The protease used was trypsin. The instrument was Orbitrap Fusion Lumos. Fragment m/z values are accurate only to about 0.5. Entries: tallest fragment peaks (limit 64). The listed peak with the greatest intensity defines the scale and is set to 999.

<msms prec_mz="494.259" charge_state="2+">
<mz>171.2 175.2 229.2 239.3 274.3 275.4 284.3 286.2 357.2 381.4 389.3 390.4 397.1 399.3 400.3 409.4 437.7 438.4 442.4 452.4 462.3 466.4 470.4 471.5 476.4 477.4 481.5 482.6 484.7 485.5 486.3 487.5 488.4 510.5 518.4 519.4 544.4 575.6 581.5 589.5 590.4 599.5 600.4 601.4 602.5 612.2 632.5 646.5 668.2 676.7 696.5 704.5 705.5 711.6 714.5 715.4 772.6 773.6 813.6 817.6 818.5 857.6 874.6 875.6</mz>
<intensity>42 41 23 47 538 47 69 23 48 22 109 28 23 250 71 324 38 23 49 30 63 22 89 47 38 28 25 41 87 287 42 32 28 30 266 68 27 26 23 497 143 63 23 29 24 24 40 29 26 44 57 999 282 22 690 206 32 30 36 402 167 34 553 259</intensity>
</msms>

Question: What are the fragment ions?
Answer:
- b2, 171.2
- y1, 175.2
- y2, 274.3
- b3, 284.3
- b4-H2O, 381.4
- y3, 389.3
- y3 M+1, 390.4
- b4, 399.3
- b4 M+1, 400.3
- y7++, 409.4
- a5, 442.4
- b5-H2O, 452.4
- b5, 470.4
- precursor-H2O++, 485.5
- y4, 518.4
- y4 M+1, 519.4
- y5, 589.5
- y5 M+1, 590.4
- b6, 599.5
- b6 M+1, 600.4
- b7-H2O, 696.5
- y6, 704.5
- y6 M+1, 705.5
- b7, 714.5
- b7 M+1, 715.4
- b8, 813.6
- y7, 817.6
- y7 M+1, 818.5
- y8-NH3, 857.6
- y8, 874.6
- y8 M+1, 875.6

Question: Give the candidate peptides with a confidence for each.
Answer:
1. IGLDAEDVR (prob. 0.99)

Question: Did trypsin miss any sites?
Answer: Missed cleavages: none.